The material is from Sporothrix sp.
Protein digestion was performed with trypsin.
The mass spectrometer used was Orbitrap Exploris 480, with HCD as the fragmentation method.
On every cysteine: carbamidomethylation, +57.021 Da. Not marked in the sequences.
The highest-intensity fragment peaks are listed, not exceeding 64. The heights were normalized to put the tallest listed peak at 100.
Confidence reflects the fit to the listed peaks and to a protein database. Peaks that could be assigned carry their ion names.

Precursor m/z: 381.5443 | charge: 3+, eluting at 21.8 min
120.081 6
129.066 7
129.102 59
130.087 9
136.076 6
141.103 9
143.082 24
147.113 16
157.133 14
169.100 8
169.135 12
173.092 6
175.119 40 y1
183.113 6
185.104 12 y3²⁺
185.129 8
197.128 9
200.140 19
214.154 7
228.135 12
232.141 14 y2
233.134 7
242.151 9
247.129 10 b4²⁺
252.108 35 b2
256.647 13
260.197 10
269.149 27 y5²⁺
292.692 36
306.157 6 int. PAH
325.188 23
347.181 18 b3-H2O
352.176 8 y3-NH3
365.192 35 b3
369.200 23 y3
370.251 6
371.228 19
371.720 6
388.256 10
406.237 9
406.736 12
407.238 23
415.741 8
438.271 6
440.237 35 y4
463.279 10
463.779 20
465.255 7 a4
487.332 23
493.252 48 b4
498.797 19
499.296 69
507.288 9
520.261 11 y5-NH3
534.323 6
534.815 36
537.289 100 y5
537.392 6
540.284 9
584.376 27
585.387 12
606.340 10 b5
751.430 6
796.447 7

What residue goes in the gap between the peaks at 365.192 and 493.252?
That is a gap of 128.060, so it matches glutamine (Q) (residue mass 128.059).

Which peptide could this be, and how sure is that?
HNIQLPAHGR (high)

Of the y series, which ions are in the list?
y1, y2, y3, y4 and y5.

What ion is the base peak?
The ion at m/z 537.289 is y5, corresponding to the last 5 residues (PAHGR), charge 1+.